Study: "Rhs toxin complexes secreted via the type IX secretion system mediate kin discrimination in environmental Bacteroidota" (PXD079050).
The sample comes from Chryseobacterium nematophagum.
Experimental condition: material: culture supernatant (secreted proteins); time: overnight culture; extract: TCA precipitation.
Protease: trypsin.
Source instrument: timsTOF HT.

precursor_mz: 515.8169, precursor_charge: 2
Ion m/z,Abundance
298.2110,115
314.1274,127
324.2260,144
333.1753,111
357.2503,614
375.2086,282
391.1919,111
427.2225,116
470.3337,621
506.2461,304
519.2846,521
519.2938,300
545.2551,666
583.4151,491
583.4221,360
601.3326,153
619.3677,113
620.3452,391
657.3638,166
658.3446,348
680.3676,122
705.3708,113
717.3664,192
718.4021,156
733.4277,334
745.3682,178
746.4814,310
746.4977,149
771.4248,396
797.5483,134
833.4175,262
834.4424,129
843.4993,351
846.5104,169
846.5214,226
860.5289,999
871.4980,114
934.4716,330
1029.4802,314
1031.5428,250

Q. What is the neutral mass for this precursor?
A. Evaluating 2 × (m/z − 1.00728) gives 1029.619 Da.

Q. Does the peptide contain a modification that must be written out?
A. No reportable modification.

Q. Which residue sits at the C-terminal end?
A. K (lysine).

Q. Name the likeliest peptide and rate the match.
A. GLNYILPIK
Match confidence: 0.99

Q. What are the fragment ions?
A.
ion	m/z
y7	860.5289
y4	470.3337
y3	357.2503
y5	583.4151
b7	771.4248
y7-NH3	843.4993
y6	746.4814
b6-NH3	657.3638
ILP internal	324.2260

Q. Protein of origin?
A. N-acetylmuramoyl-L-alanine amidase (D1631_01595, A0A3M7TBX5), residues 305 to 313.

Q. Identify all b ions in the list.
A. b7.

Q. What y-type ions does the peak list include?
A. y3, y4, y5, y6 and y7.